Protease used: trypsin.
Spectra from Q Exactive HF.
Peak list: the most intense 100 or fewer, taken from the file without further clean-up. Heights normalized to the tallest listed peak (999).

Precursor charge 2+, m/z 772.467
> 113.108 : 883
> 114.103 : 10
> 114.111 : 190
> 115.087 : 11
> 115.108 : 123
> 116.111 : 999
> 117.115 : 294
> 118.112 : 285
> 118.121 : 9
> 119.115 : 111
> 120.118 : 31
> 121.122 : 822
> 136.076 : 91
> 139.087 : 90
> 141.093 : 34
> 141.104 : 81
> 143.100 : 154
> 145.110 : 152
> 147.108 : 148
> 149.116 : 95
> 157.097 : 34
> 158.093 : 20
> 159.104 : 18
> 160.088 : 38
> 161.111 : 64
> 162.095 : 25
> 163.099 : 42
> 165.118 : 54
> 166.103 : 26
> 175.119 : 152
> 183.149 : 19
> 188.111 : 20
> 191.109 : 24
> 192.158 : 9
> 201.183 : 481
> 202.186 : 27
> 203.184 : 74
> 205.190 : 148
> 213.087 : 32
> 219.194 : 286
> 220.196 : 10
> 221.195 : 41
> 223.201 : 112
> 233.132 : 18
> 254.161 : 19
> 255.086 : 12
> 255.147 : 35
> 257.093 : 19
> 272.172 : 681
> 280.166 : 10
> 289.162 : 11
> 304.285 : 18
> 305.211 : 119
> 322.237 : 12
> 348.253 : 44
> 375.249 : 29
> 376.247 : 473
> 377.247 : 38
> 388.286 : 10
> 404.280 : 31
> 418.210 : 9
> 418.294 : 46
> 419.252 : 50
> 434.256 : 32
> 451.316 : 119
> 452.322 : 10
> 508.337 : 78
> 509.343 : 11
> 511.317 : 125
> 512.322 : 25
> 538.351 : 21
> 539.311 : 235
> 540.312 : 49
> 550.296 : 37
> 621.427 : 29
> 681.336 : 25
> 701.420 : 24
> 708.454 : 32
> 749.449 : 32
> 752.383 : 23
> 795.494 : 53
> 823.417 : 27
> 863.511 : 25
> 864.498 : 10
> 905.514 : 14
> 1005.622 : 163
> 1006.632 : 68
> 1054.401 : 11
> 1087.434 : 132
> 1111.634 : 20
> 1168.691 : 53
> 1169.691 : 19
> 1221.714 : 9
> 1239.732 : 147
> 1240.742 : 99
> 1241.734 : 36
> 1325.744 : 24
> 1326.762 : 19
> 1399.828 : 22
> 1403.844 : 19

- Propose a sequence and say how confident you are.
  1. [+304.2054]-AYPLSSLGK[+304.2054] (confident)

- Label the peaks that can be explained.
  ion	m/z
y1	451.316
y2	508.337
y3	621.427
y4	708.454
y5	795.494
y7	1005.622
y8	1168.691
b1	376.247
b2	539.311
b4	749.449
b6-H2O	905.514
a1	348.253
a2	511.317
immonium Y	136.076
whole tag	305.211
tag reporter	113.108
tag reporter	114.103
tag reporter	114.111
tag reporter	115.108
tag reporter	116.111
tag reporter	117.115
tag reporter	118.112
tag reporter	118.121
tag reporter	119.115
tag reporter	120.118
tag reporter	121.122
b1 M+1	377.247
y1 M+1	452.322
y2 M+1	509.343
a2 M+1	512.322
b2 M+1	540.312
y7 M+1	1006.632
y8 M+1	1169.691

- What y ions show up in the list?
  y1, y2, y3, y4, y5, y7 and y8.